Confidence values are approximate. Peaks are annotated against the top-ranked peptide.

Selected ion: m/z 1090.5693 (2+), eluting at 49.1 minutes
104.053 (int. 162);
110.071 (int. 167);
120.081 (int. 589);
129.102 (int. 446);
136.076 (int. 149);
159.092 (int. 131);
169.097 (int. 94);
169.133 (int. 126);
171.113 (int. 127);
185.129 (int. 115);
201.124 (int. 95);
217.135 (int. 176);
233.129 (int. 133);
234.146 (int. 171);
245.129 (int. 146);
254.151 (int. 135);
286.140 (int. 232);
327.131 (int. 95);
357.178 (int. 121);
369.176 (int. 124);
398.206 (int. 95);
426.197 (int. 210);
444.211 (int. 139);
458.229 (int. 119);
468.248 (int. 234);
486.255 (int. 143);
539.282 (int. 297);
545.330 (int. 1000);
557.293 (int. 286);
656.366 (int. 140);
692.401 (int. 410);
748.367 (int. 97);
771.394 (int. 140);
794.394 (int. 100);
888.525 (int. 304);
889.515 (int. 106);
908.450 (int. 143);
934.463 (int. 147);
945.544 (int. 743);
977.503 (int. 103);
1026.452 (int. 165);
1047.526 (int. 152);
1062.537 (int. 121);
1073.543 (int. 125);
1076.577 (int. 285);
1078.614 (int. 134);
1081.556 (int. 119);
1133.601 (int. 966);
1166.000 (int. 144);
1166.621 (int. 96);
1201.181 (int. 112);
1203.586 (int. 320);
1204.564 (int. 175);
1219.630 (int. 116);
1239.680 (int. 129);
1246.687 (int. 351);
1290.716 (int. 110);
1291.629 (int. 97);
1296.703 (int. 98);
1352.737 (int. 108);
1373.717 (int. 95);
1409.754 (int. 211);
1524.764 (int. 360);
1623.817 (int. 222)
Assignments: 234.146 -> y2; 545.330 -> y5; 692.401 -> y6; 888.525 -> y8; 945.544 -> y9; 1076.577 -> y10; 1133.601 -> y11; 1246.687 -> y12; 1409.754 -> y13; 1524.764 -> y14; 171.113 -> b2; 286.140 -> b3; 357.178 -> b4; 444.211 -> b5; 557.293 -> b6; 656.366 -> b7; 771.394 -> b8; 934.463 -> b9; 1047.526 -> b10; 129.102 -> y1-H2O; 426.197 -> b5-H2O; 539.282 -> b6-H2O; 1081.556 -> precursor-H2O 2+; 201.124 -> int(SL); 217.135 -> int(FP-CO); 245.129 -> int(FP); 254.151 -> int(GPV); 104.053 -> imm(M); 120.081 -> imm(F); 136.076 -> imm(Y)
Matches:
- AVDASLVDYLGMGPVFPTISK (very strong)
PTMs: none | Monoisotopic mass: 2179.1235 Da | Bonds covered: 15 of 20 | From protein: Thiamine-phosphate synthase (thiE, B2UP54) | Organism: Akkermansia muciniphila | Observed mass: 2179.124 Da | Residues the ladder does not order: A1-V2, P14-V15, P17-I19, S20-K21

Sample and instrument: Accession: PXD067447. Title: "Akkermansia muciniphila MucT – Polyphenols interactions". Source organism: Akkermansia muciniphila ATCC BAA-835. Sample details: strain: MucT (ATCC BAA-835); material: cells; medium: basal medium; treatment: vehicle control; time: 21 h. Digestion protease: trypsin. Instrument = Orbitrap Exploris 480; fragmentation = HCD.